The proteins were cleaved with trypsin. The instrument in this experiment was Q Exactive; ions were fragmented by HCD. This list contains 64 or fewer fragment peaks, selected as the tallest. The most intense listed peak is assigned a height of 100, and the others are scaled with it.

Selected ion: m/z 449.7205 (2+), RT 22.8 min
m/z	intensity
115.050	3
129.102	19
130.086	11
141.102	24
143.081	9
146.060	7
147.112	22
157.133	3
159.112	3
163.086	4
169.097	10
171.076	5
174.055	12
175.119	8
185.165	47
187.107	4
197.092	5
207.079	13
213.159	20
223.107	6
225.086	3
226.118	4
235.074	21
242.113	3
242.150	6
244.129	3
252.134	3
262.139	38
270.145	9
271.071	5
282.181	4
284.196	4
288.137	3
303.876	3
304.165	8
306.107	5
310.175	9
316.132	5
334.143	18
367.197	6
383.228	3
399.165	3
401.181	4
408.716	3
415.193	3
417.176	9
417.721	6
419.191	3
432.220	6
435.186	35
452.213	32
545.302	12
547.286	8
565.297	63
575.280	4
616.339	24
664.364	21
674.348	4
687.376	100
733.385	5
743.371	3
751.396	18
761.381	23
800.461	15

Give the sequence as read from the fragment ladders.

Precursor neutral mass is 897.426 Da (m/z 449.7205, charge state 2+).

y-ion ladder, read starting at the C-terminus, from H2O plus a proton (19.018):
y1 147.112: +128.094 = K
y2 262.139: +115.027 = D
y3 452.213: +190.074 = W(+3.99)
y4 565.297: +113.084 = L/I
y5 664.364: +99.067 = V
y6 751.396: +87.032 = S
From: last y ion; to: whole peptide (MH+); difference: 147.04 = M(+15.99)

Take a proton (1.007) as the start and read the b series from the N-terminus:
b2 235.074: +234.067 = possibly M(+15.99) + S (order not shown)
b3 334.143: +99.069 = V

The sequence assigned to this spectrum is M[Oxidation]SVIW[Trp->Kynurenin]DK, and its computed mass is 897.427 Da. The masses do not tell L from I, so that choice is not read from the ladders.

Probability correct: 90%
Fragment annotation: 129.102 -> y1-H2O, 130.086 -> y1-NH3, 147.112 -> y1, 171.076 -> b2-CH4SO, 207.079 -> a2, 235.074 -> b2, 244.129 -> y2-H2O, 262.139 -> y2, 270.145 -> b3-CH4SO, 316.132 -> b3-H2O, 334.143 -> b3, 367.197 -> y6-H2O 2+, 383.228 -> b4-CH4SO, 417.721 -> precursor-CH4SO 2+, 419.191 -> int(IW[Trp->Kynurenin]D), 435.186 -> y3-NH3, 452.213 -> y3, 547.286 -> y4-H2O, 565.297 -> y4, 664.364 -> y5, 733.385 -> y6-H2O, 751.396 -> y6